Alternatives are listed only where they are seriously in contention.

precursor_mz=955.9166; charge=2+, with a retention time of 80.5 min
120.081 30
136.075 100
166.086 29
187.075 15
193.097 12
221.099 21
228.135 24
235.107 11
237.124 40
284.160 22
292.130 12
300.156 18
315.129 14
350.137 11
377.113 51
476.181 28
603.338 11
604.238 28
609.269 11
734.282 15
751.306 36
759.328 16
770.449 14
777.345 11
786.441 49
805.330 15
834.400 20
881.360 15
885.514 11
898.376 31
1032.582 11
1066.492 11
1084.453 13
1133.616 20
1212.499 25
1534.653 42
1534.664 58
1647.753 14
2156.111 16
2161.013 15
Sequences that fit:
  NDM[Oxidation]VQFFGEQLEGYAF | very high
PTMs: oxidation on M3
Chemical formula: C87H119N19O28S
Mass error: -0.3 ppm
Matched intensity: 53%
Measured neutral mass: 1909.819 Da
Residues whose order the peaks leave open: N1-M3, G8-Q10, L11-Y14
Labelled peaks:
m/z 120.081: imm(F)
m/z 136.075: imm(Y)
m/z 166.086: y1
m/z 228.135: VQ internal
m/z 235.107: YA internal
m/z 237.124: y2
m/z 292.130: GYA internal
m/z 300.156: LEG internal
m/z 315.129: GEQ internal
m/z 350.137: EGY internal
m/z 377.113: b3
m/z 476.181: b4
m/z 604.238: b5
m/z 734.282: b6-NH3
m/z 751.306: b6
m/z 898.376: b7
m/z 1212.499: b10

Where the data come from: Enzyme: trypsin.